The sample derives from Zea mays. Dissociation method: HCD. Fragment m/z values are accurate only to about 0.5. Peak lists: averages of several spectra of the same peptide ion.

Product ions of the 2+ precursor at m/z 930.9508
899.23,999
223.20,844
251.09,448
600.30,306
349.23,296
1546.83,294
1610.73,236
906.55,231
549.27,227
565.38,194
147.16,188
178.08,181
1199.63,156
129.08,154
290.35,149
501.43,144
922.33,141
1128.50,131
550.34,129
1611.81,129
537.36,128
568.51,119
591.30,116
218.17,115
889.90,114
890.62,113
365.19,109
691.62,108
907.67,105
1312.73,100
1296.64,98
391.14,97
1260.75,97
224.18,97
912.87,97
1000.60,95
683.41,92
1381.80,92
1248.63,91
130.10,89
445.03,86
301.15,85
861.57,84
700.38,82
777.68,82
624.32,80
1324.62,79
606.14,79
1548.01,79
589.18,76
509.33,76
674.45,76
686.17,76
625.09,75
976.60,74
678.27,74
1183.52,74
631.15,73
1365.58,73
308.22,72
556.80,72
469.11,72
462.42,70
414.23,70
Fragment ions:
y1: 147.16
y2: 218.17
y3: 349.23
y4: 462.42
y5: 549.27
y8: 861.57
y9: 976.60
y13: 1324.62
y15^2: 777.68
y16: 1610.73
b2: 251.09
b3: 308.22
b5: 537.36
b6: 624.32
b11: 1128.50
b12: 1199.63
b12^2: 600.30
b13: 1312.73
b14^2: 700.38
y1-H2O: 129.08
b4-H2O: 391.14
a2: 223.20
a5: 509.33
y16 M+1: 1611.81
Potential peptides:
1) HIGTQSGGM[Oxidation]DQAISIMAK | 99%
Modified residues: oxidation on M9; Explained intensity: 45%; Bond coverage: 13 of 17; Order not fixed by the main ion series: H1-I2, T4-Q5, G7-M9